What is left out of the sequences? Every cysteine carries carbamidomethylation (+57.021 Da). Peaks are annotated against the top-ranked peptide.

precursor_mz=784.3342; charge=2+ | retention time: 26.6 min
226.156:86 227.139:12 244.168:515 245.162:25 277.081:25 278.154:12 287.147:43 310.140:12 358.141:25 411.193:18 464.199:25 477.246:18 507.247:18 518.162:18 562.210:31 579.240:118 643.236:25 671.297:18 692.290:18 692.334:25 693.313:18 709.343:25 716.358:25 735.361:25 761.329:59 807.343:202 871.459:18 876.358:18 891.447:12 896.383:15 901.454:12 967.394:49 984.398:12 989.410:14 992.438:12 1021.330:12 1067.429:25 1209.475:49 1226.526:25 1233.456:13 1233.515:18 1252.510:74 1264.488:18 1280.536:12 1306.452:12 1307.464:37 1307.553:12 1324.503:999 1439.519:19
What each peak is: [(226.156, "y2-H2O"), (227.139, "y2-NH3"), (244.168, "y2"), (287.147, "b2-NH3"), (464.199, "b3"), (562.210, "b4-NH3"), (579.240, "b4"), (761.329, "y6"), (807.343, "b6"), (876.358, "y7"), (967.394, "b7"), (1209.475, "b9"), (1264.488, "y10"), (1307.464, "b10-NH3"), (1324.503, "b10")]
Putative IDs:
  FRCDIDCQNDPK (prob. 99%)
PTMs: only the fixed ones
Theoretical neutral mass: 1566.6555 Da
Precursor mass error: -1.1 ppm
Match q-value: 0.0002
Source protein: Alpha-galactosidase (LOC110529695, A0A060X3E5)
Residues: 37-48
Organism: Oncorhynchus mykiss
Order not shown by the fragments: F1-R2, Q8-N9, P11-K12

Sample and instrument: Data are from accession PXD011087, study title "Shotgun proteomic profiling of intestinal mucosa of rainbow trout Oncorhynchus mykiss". This sample is of Oncorhynchus mykiss origin. Proteolysis was carried out with trypsin. Tandem mass spectra were obtained on TripleTOF 5600.